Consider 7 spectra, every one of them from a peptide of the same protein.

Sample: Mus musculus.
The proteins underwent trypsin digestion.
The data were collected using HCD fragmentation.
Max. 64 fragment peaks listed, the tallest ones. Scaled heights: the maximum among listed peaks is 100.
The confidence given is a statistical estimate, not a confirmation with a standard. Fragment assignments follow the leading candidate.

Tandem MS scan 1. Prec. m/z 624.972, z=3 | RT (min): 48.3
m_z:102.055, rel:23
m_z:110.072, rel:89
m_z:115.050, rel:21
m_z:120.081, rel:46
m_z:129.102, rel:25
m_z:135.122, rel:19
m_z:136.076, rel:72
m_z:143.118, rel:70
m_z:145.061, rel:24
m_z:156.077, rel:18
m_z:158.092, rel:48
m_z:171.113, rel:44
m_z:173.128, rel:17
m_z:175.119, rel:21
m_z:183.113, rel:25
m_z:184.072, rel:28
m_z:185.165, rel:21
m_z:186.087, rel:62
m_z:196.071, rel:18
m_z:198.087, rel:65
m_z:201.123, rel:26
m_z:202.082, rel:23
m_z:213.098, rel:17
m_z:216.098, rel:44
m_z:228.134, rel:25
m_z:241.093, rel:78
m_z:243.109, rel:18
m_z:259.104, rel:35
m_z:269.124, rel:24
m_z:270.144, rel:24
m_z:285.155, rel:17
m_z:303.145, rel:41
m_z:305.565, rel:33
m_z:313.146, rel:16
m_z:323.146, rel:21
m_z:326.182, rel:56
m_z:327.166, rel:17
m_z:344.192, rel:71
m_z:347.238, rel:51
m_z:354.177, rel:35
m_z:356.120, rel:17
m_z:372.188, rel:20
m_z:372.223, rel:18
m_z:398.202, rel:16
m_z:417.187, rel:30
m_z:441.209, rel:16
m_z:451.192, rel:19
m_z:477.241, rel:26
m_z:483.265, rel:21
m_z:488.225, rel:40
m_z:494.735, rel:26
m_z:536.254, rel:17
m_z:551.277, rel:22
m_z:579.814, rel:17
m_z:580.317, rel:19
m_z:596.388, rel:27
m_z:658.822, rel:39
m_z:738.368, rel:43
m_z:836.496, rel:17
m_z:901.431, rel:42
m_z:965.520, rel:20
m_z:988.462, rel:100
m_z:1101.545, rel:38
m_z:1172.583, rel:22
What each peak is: 303.145 [y2]; 417.187 [y3]; 488.225 [y4]; 313.146 [y5^2+]; 738.368 [y6]; 901.431 [y7]; 988.462 [y8]; 494.735 [y8^2+]; 1101.545 [y9]; 551.277 [y9^2+]; 1172.583 [y10]; 658.822 [y12^2+]; 115.050 [b2]; 202.082 [b3]; 259.104 [b4]; 372.188 [b5]; 184.072 [b3-18]; 241.093 [b4-18]; 354.177 [b5-18]; 344.192 [a5]; 143.118 [int. GL-28]; 145.061 [int. GS]; 158.092 [int. NA-28]; 171.113 [int. GL]; 173.128 [int. LS-28]; 183.113 [int. LS-18]; 186.087 [int. NA]; 198.087 [int. AGS-18]; 201.123 [int. LS]; 216.098 [int. AGS]; 228.134 [int. LN]; 243.109 [int. NAG]; 285.155 [int. GLN]; 323.146 [int. HAN]; 110.072 [imm H]; 120.081 [imm F]; 136.076 [imm Y]
Candidate: GGSGLNAGSALSYIHANHF, very strong

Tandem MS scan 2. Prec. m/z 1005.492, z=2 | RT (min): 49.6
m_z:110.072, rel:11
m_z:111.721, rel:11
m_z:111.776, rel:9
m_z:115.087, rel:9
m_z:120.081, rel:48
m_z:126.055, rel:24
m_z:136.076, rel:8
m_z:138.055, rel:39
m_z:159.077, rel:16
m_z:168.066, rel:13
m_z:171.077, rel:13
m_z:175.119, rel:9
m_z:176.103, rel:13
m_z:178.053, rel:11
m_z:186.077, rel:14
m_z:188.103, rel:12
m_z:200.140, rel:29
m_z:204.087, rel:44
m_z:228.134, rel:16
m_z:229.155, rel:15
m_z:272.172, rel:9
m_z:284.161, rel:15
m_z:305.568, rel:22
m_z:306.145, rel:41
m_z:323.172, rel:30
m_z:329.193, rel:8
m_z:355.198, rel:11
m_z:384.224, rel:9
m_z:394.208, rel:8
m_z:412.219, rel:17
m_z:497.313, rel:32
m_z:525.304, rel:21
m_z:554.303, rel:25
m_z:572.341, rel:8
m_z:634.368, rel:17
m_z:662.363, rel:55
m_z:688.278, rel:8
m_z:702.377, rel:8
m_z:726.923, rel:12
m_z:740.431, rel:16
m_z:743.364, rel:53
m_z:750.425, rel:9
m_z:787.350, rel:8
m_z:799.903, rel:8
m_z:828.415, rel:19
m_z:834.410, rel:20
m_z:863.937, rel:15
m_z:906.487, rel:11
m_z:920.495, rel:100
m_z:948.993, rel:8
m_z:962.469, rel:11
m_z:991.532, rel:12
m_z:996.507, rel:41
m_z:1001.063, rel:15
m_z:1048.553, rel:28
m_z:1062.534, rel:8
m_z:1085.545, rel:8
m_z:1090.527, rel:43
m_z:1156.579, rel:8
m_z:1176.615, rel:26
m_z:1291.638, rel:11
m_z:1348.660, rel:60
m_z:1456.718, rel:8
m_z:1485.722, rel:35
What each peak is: 176.103 [y1]; 323.172 [y2]; 394.208 [y3]; 834.410 [y16^2+]; 228.134 [b2]; 688.278 [b6]; 787.350 [b7]; 1085.545 [b10]; 1156.579 [b11]; 159.077 [y1-17]; 306.145 [y2-17]; 200.140 [a2]; 120.081 [imm F]
Candidate: NIDSEEVGKIASNSATAFR[Deamidated], strong

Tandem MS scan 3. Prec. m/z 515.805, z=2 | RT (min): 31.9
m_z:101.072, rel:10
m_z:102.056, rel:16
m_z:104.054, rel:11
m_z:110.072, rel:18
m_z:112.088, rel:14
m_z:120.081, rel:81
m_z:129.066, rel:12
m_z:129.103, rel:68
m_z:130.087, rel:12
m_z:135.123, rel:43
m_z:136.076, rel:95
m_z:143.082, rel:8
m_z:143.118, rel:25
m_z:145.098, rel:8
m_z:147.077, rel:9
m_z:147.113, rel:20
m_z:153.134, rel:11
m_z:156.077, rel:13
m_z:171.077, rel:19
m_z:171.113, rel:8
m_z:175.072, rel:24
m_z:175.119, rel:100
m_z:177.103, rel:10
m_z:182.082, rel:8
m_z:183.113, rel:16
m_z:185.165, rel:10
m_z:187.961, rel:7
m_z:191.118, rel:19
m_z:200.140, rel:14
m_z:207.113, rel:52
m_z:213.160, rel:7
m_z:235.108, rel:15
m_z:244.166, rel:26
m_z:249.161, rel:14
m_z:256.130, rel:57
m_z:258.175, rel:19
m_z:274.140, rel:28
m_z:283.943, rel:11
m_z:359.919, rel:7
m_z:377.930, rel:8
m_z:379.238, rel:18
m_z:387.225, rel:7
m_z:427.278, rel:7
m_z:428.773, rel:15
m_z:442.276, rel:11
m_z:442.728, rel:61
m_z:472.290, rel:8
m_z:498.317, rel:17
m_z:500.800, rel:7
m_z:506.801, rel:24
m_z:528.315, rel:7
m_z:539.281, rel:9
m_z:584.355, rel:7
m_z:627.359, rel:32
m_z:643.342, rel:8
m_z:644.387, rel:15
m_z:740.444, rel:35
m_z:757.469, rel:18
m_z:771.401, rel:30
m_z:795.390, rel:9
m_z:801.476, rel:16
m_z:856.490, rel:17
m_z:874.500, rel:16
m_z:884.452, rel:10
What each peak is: 175.119 [y1]; 258.175 [y4^2+]; 644.387 [y5]; 757.469 [y6]; 379.238 [y6^2+]; 428.773 [y7^2+]; 472.290 [y8^2+]; 175.072 [b2]; 274.140 [b3]; 387.225 [b4]; 856.490 [b8]; 427.278 [y3-17]; 498.317 [y4-17]; 627.359 [y5-17]; 740.444 [y6-17]; 256.130 [b3-18]; 147.077 [a2]; 506.801 [precursor-18^2+]; 102.056 [imm E]; 112.088 [imm R-17]
Candidate: SSVLEAIRR, very strong

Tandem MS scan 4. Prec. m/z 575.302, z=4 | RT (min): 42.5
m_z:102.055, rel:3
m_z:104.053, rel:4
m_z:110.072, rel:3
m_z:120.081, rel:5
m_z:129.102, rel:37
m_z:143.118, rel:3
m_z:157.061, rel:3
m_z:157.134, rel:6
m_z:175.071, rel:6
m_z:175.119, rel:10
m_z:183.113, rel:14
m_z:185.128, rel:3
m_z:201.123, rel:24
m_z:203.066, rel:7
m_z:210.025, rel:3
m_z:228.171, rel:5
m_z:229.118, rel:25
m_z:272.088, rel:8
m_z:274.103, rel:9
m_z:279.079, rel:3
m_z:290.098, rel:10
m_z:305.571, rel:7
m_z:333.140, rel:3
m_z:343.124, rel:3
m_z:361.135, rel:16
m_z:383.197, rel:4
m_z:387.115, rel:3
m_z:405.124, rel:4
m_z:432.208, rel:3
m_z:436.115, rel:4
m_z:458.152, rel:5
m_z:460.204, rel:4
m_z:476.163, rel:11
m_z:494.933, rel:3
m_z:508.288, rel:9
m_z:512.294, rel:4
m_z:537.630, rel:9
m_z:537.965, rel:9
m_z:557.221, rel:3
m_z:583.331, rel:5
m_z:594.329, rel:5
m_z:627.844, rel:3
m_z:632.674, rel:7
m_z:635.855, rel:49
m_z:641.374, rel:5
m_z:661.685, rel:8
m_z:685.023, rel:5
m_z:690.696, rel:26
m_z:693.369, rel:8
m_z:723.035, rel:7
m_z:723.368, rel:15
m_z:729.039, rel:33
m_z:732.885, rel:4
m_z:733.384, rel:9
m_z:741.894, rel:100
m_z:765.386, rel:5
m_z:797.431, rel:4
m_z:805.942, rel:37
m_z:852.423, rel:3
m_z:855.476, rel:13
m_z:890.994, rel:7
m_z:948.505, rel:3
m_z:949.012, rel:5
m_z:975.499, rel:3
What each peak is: 175.119 [y1]; 508.288 [y4]; 635.855 [y11^2+]; 693.369 [y12^2+]; 741.894 [y13^2+]; 494.933 [y13^3+]; 805.942 [y14^2+]; 537.630 [y14^3+]; 855.476 [y15^2+]; 890.994 [y16^2+]; 594.329 [y16^3+]; 948.505 [y17^2+]; 632.674 [y17^3+]; 661.685 [y18^3+]; 690.696 [y19^3+]; 729.039 [y20^3+]; 229.118 [b2]; 732.885 [y13-18^2+]; 733.384 [y13-17^2+]; 797.431 [y14-17^2+]; 201.123 [a2]; 157.061 [int. SS-18]; 157.134 [int. IA-28]; 175.071 [int. SS]; 185.128 [int. IA]; 203.066 [int. DS]; 228.171 [int. VK]; 272.088 [int. DSS-18]; 274.103 [int. SDA]; 290.098 [int. DSS]; 361.135 [int. SSDA]; 405.124 [int. DSSD]; 110.072 [imm H]; 120.081 [imm F]; 537.965 [y14^3+ M+1]; 949.012 [y17^2+ M+1]
Candidate: IDSSDAVKPDGIAHIRDFVSR, very strong

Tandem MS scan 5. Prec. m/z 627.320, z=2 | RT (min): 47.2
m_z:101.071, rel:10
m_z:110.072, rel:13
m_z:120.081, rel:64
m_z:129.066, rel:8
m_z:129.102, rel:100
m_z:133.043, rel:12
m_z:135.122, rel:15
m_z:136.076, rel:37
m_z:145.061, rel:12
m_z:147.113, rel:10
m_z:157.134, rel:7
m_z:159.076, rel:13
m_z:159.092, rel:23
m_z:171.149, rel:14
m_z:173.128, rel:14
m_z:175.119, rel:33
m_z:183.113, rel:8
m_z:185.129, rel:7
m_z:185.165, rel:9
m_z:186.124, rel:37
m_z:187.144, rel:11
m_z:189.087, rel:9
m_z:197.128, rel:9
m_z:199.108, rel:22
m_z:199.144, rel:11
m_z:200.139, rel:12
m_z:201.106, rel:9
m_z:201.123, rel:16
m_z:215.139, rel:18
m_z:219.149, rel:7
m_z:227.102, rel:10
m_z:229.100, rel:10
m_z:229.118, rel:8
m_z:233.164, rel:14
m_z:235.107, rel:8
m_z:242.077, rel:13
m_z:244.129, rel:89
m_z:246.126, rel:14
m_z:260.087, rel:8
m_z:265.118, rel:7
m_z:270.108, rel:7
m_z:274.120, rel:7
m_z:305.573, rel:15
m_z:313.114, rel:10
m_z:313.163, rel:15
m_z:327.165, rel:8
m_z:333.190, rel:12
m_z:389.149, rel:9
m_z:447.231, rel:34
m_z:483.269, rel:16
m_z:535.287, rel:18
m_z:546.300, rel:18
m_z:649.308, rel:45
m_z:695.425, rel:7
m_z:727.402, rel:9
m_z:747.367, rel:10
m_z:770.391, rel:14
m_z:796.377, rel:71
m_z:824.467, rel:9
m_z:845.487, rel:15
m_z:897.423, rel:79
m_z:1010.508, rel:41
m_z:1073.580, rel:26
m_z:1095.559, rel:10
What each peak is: 175.119 [y1]; 447.231 [y4]; 546.300 [y5]; 649.308 [y6]; 796.377 [y7]; 897.423 [y8]; 1010.508 [y9]; 145.061 [b2]; 244.129 [b3]; 120.081 [imm F]
Candidate: SGVLTFCVGTNR, very strong

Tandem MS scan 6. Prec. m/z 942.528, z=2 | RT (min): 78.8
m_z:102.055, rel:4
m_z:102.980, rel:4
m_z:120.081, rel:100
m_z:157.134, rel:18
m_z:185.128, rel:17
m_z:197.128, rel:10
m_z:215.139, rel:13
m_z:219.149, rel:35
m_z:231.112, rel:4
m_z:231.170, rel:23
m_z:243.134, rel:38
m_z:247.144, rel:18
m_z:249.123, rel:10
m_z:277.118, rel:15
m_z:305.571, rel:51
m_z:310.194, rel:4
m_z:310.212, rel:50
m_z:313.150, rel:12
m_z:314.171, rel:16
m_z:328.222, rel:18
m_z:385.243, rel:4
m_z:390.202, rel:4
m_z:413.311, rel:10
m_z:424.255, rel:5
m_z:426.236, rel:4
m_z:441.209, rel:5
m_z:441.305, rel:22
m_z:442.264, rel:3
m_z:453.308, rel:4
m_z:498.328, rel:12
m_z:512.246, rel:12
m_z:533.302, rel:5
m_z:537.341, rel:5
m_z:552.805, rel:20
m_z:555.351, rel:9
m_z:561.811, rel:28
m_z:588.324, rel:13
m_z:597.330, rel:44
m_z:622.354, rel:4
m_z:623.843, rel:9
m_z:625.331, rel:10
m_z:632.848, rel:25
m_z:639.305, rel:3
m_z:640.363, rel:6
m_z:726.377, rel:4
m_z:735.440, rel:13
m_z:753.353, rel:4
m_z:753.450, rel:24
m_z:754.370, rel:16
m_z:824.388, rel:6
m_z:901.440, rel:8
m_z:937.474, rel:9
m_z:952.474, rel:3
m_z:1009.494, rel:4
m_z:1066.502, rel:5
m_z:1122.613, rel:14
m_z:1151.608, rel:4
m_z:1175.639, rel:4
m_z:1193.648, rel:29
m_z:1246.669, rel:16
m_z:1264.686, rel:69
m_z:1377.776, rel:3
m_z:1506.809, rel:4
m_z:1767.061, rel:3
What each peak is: 231.170 [y2]; 215.139 [b2]; 328.222 [b3]; 441.305 [b4]; 498.328 [b5]; 555.351 [b6]; 753.450 [b8]; 1122.613 [b12]; 1193.648 [b13]; 1264.686 [b14]; 1377.776 [b15]; 1506.809 [b16]; 197.128 [b2-18]; 310.212 [b3-18]; 537.341 [b6-18]; 735.440 [b8-18]; 1175.639 [b13-18]; 1246.669 [b14-18]; 413.311 [a4]; 157.134 [int. AL-28]; 185.128 [int. AL]; 219.149 [int. FV-28]; 243.134 [int. LE]; 247.144 [int. FV]; 249.123 [int. EF-28]; 277.118 [int. EF]; 313.150 [int. TPN]; 314.171 [int. ALE]; 385.243 [int. TLLG]; 390.202 [int. LEF]; 441.209 [int. PNTGA]; 512.246 [int. PNTGAA]; 102.055 [imm E]; 120.081 [imm F]
Candidate: LTLLGGPTPNTGAALEFVL, very strong

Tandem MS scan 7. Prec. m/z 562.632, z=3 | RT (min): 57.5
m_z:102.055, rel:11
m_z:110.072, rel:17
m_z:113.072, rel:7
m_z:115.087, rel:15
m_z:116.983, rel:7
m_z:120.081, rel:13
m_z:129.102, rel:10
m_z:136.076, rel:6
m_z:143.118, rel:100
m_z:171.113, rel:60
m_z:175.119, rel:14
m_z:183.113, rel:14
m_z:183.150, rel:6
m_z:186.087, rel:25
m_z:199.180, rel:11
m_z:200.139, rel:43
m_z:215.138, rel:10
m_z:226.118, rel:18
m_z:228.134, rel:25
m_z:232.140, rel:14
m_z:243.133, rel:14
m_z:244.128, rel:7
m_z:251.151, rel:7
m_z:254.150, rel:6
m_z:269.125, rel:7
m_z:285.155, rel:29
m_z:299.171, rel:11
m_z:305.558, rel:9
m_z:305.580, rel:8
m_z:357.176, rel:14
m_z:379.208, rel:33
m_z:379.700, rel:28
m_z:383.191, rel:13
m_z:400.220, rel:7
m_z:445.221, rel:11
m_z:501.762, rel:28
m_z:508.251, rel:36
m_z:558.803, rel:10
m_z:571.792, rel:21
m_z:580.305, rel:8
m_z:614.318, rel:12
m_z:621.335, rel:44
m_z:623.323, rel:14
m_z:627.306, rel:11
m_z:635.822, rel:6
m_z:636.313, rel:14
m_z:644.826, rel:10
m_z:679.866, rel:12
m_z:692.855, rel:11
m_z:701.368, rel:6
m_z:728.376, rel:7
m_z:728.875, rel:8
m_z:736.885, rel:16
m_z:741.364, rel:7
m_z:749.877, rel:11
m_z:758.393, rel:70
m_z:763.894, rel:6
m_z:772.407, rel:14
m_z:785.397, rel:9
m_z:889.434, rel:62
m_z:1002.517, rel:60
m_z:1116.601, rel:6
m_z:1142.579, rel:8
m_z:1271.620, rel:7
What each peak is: 175.119 [y1]; 232.140 [y2]; 379.208 [y3]; 508.251 [y4]; 621.335 [y5]; 758.393 [y6]; 379.700 [y6^2+]; 889.434 [y7]; 445.221 [y7^2+]; 1002.517 [y8]; 501.762 [y8^2+]; 580.305 [y9^2+]; 644.826 [y10^2+]; 701.368 [y11^2+]; 171.113 [b2]; 285.155 [b3]; 741.364 [y6-17]; 1142.579 [y9-17]; 571.792 [y9-17^2+]; 1271.620 [y10-17]; 635.822 [y10-18^2+]; 636.313 [y10-17^2+]; 692.855 [y11-17^2+]; 749.877 [y12-17^2+]; 785.397 [y13-17^2+]; 143.118 [a2]; 186.087 [int. AN]; 200.139 [int. NL-28]; 215.138 [int. LE-28]; 228.134 [int. NL]; 243.133 [int. LE]; 251.151 [int. HL]; 299.171 [int. ANL]; 357.176 [int. NLE]; 400.220 [int. LER[Deamidated]]; 102.055 [imm E]; 110.072 [imm H]; 120.081 [imm F]
Candidate: VANLER[Deamidated]LMHLEFGR, strong

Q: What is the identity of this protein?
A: Collagen alpha-3(VI) chain (Col6a3, E9PWQ3).